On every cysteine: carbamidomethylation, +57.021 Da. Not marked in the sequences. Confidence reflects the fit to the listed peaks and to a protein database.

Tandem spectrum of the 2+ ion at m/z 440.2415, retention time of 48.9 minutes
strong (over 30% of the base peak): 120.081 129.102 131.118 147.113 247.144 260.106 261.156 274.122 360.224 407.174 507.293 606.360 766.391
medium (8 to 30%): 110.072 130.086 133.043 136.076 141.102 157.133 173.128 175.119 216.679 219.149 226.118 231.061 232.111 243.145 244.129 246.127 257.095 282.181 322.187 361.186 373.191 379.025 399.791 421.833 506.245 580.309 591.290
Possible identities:
- LCVFVNK (very high)
PTMs: only the fixed ones; Formula: C40H66N10O10S; Precursor mass error: +0.0 ppm; Cleavages seen: 6 of 6; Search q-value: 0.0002; Neutral mass: 878.468 Da; Residues the ladder does not order: none
Assignments: Imm-F = 120.08 | y1-18 = 129.10 | y1-17 = 130.09 | Imm-C(cam) = 133.04 | y1 = 147.11 | internal VF-28 = 219.15 | internal CV-28 = 232.11 | y2-18 = 243.15 | y2-17 = 244.13 | a2 = 246.13 | internal VF = 247.14 | internal CV = 260.11 | y2 = 261.16 | b2 = 274.12 | y3 = 360.22 | internal FVN = 361.19 | b3 = 373.19 | internal CVF = 407.17 | internal CVFV = 506.25 | y4 = 507.29 | y5 = 606.36 | y6 = 766.39

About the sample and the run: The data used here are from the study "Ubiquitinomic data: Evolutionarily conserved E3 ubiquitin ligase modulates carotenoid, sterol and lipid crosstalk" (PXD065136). The sample originates from Phaffia rhodozyma. Sample conditions: strain: CBS 6938; genotype: wild type; material: cells; time: 12 h culture; extract: K-ε-GG ubiquitin remnant peptide enrichment. The protein sample was treated with trypsin for digestion. The mass spectrometer used was Q Exactive HF-X, with HCD as the fragmentation method.